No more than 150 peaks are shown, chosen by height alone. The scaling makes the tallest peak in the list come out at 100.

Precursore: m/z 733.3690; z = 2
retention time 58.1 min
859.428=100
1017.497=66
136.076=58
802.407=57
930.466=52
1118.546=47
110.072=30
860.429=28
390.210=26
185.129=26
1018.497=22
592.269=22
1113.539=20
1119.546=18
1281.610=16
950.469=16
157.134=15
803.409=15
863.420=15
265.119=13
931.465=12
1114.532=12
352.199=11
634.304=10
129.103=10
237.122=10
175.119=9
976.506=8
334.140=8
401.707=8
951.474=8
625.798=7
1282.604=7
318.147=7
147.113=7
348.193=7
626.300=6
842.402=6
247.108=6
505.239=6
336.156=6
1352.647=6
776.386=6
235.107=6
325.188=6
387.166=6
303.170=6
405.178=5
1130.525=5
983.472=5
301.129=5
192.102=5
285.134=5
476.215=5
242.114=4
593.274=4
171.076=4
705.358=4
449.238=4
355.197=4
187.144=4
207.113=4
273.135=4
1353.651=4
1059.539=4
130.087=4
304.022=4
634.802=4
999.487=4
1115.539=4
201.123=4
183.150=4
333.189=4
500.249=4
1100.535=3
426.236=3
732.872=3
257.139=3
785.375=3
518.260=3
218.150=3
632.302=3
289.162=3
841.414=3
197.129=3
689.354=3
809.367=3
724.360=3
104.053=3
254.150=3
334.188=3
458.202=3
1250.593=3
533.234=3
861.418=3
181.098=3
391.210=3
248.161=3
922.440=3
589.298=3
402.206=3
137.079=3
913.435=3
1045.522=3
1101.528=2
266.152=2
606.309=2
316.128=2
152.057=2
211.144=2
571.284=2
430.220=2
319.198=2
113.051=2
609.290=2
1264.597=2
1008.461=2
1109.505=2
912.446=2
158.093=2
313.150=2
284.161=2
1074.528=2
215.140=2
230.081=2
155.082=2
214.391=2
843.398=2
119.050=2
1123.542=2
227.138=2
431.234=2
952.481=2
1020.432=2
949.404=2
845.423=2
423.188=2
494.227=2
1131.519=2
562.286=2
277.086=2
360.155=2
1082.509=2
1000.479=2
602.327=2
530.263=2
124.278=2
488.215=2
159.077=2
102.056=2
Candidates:
* IAYTSAGPISDTNR - 0.99
Modifications: none
Chemical formula: C62H100N18O23
Calculated monoisotopic mass: 1464.7209 Da
Precursor mass error: +1.8 ppm
Explained intensity: 66%
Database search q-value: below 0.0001
Measured neutral mass: 1464.723 Da
Order taken from the database: none
Peak assignments: 136.076 imm Y; 137.079 imm Y isotope; 155.082 GP internal; 157.134 a2; 158.093 y1-NH3; 159.077 SA internal; 175.119 y1; 183.150 PI-CO internal; 185.129 b2; 201.123 IS internal; 207.113 AY-CO internal; 211.144 PI internal; 235.107 AY internal; 237.122 YT-CO internal; 247.108 YT-H2O internal; 265.119 YT internal; 289.162 y2; 313.150 SAGP internal; 318.147 AYT-H2O internal; 336.156 AYT internal; 348.193 b3; 355.197 GPIS internal; 390.210 y3; 391.210 y3 isotope; 401.707 y7++; 402.206 y7++ isotope; 423.188 AYTS internal; 430.220 y8++; 431.234 b4-H2O; 449.238 b4; 488.215 y4-NH3; 500.249 y10-H2O++; 505.239 y4; 518.260 b5-H2O; 589.298 b6-H2O; 592.269 y5; 593.274 y5 isotope; 632.302 y12-H2O++; 705.358 y6; 724.360 parent-H2O++; 785.375 y7-NH3; 802.407 y7; 803.409 y7 isotope; 841.414 y8-H2O; 842.402 y8-NH3; 843.398 y8-NH3 isotope; 859.428 y8; 860.429 y8 isotope; 912.446 y9-H2O; 913.435 y9-NH3; 930.466 y9; 931.465 y9 isotope; 999.487 y10-H2O; 1017.497 y10; 1018.497 y10 isotope; 1100.535 y11-H2O; 1118.546 y11; 1119.546 y11 isotope; 1281.610 y12; 1282.604 y12 isotope; 1352.647 y13; 1353.651 y13 isotope

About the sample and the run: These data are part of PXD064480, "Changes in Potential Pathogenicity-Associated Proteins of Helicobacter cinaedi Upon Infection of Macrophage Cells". The sample under study is from Helicobacter cinaedi CCUG 18818 = ATCC BAA-847. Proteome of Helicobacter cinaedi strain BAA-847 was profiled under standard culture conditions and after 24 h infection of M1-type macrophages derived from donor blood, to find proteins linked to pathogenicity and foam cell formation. Sample details: strain: ATCC BAA-847. Protein cleavage by trypsin. The instrument used was Q Exactive HF.